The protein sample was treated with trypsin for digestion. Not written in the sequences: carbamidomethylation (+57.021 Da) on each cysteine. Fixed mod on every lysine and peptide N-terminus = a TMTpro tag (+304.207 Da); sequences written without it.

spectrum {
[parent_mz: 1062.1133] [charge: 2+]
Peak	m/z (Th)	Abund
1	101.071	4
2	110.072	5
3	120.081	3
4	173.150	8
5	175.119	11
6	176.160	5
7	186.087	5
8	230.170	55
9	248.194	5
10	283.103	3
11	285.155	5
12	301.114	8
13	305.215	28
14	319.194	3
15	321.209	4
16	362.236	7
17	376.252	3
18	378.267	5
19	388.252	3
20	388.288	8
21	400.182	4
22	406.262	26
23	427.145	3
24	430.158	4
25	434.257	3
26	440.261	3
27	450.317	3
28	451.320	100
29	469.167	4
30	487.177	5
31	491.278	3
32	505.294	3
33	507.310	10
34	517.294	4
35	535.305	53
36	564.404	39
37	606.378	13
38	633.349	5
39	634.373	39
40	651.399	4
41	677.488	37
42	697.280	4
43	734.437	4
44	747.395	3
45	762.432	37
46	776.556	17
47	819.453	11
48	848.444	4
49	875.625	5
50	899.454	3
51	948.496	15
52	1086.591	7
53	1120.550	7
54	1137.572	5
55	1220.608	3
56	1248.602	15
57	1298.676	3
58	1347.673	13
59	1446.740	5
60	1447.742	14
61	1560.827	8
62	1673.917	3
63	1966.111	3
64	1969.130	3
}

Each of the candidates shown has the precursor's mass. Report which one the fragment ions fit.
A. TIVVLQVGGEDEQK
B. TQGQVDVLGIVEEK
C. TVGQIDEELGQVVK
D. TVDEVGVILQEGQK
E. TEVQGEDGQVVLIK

E.

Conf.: secure, 99%
Fragment ions: 451.320 y1; 535.305 b2; 634.373 b3; 564.404 y2; 677.488 y3; 762.432 b4; 305.215 intact tag; 406.262 b1; 776.556 y4; 1248.602 b9; 948.496 b6; 1347.673 b10; 606.378 a3; 819.453 b5; 507.310 a2; 301.114 DGQ internal; 1120.550 b8; 875.625 y5; 1446.740 b11; 378.267 a1; 186.087 QG internal; 285.155 VQG internal; 734.437 a4; 517.294 b2-H2O; 101.071 imm. Q; 430.158 QGED internal; 400.182 DGQV internal; 1220.608 a9